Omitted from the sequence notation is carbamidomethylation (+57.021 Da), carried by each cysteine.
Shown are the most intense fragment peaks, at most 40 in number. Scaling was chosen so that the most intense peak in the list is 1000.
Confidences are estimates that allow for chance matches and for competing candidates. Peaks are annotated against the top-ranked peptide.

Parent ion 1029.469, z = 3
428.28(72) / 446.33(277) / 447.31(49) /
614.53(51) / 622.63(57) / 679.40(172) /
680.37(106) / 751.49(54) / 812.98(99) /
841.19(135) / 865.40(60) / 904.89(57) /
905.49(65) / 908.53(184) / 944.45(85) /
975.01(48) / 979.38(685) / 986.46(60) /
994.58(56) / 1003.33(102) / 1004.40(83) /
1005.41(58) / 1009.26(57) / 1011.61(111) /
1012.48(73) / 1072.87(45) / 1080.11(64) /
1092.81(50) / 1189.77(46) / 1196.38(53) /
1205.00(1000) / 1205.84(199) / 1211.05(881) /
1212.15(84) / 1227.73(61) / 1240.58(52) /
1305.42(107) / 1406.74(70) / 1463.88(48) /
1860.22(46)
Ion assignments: 944.45 y10, 1227.73 y13, 614.53 y13++, 841.19 y18++, 904.89 y19++, 1205.00 y25++, 679.40 b8, 1406.74 b15, 1463.88 b16, 979.38 b21++
Call: GLP(ox)GPP(ox)GAP(ox)GPQGFQGPP(ox)GEPGEP(ox)GGSGPM(ox)GPR, very weak, 25%; alternatively GLP(ox)GP(ox)PGAP(ox)GPQGFQGPP(ox)GEP(ox)GEP(ox)GGSGPMGPR, very weak, 5%
Same sequence; the site is what is uncertain.
Neutral mass: 3085.385 Da

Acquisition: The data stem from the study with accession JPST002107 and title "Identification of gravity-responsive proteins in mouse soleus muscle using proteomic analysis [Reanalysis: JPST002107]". Sample source (organism): Mus musculus. Sample details: strain: C57BL/6J; material: soleus muscle; treatment: hypergravity. Protein cleavage by trypsin. The instrument was LTQ Orbitrap Elite. Fragment tolerance: 0.5 m/z.